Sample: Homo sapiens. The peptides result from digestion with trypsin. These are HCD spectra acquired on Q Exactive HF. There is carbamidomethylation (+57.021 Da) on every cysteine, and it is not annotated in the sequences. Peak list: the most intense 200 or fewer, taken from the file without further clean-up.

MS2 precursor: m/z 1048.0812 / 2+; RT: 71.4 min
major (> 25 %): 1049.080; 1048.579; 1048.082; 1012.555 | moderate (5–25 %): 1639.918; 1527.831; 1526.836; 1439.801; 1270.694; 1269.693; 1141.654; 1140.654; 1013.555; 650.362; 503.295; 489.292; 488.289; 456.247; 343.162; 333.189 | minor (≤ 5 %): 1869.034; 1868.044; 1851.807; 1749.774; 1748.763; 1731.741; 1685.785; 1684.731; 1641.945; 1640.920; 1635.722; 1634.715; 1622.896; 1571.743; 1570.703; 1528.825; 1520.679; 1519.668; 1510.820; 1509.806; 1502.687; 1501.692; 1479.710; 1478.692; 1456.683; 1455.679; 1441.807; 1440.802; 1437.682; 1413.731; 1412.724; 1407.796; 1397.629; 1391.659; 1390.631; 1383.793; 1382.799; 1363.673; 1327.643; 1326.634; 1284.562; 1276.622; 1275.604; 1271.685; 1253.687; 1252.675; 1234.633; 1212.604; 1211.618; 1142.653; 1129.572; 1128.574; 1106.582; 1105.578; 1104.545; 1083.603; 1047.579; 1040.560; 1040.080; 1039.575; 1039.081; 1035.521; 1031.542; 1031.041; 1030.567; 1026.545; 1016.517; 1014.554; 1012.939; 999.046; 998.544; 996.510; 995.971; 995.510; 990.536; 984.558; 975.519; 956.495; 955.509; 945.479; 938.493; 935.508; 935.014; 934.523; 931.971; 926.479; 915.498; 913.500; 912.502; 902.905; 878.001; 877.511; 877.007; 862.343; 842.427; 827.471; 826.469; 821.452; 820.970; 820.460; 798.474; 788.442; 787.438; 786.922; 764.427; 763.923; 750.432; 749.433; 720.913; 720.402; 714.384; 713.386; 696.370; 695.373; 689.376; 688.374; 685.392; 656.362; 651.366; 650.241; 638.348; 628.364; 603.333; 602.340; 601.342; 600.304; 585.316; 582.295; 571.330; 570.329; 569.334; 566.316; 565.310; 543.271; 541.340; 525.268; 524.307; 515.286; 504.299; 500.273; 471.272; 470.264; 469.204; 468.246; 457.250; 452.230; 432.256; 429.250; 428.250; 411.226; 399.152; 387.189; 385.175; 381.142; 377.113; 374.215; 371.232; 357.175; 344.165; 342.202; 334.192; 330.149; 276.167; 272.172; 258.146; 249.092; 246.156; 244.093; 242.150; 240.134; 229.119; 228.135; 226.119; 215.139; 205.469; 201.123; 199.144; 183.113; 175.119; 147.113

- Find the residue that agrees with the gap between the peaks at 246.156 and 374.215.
  The spacing of 128.059 matches glutamine (Q), whose residue mass is 128.059.

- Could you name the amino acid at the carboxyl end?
  Arginine [R].

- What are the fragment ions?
  175.12,y1
246.16,y2
374.22,y3
601.34,y5
688.37,y6
787.44,y7
915.50,y8
1012.56,y9
1140.65,y10
1269.69,y11
1439.80,y13
720.40,y13++
1526.84,y14
763.92,y14++
1639.92,y15
820.46,y15++
877.01,y16++
1868.04,y17
934.52,y17++
998.54,y18++
228.14,b2
343.16,b3
456.25,b4
569.33,b5
656.36,b6
713.39,b7
826.47,b8
955.51,b9
1083.60,b10
1407.80,b13
1252.68,y11-NH3
1509.81,y14-NH3
1622.90,y15-NH3
638.35,b6-H2O
695.37,b7-H2O
938.49,b9-NH3
428.25,a4
628.36,a6
685.39,a7
798.47,a8
1039.08,prec-H2O++
1039.58,prec-NH3++
1048.08,prec++
183.11,internal LS-H2O
201.12,internal LS
226.12,internal PQ
229.12,internal DI
240.13,internal EK-H2O
242.15,internal IQ
244.09,internal QD
258.15,internal EK
342.20,internal DIL
357.18,internal QDI
371.23,internal IEK
387.19,internal SGIE
470.26,internal QDIL
344.17,b3 isotope
429.25,a4 isotope
457.25,b4 isotope
471.27,internal QDIL isotope
689.38,y6 isotope
696.37,b7-H2O isotope
714.38,b7 isotope
764.43,y14++ isotope
788.44,y7 isotope
827.47,b8 isotope
877.51,y16++ isotope
999.05,y18++ isotope
1013.56,y9 isotope
1014.55,y9 2nd isotope
1040.08,prec-NH3++ isotope
1048.58,prec++ isotope
1049.08,prec++ 2nd isotope
1141.65,y10 isotope
1142.65,y10 2nd isotope
1253.69,y11-NH3 isotope
1270.69,y11 isotope
1440.80,y13 isotope
1441.81,y13 2nd isotope
1510.82,y14-NH3 isotope
1527.83,y14 isotope
1528.83,y14 2nd isotope
1640.92,y15 isotope
1869.03,y17 isotope

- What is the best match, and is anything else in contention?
  VQDILSGIEKPQVSNIQAR
Reliability: high, 99%
Other possibilities: nothing close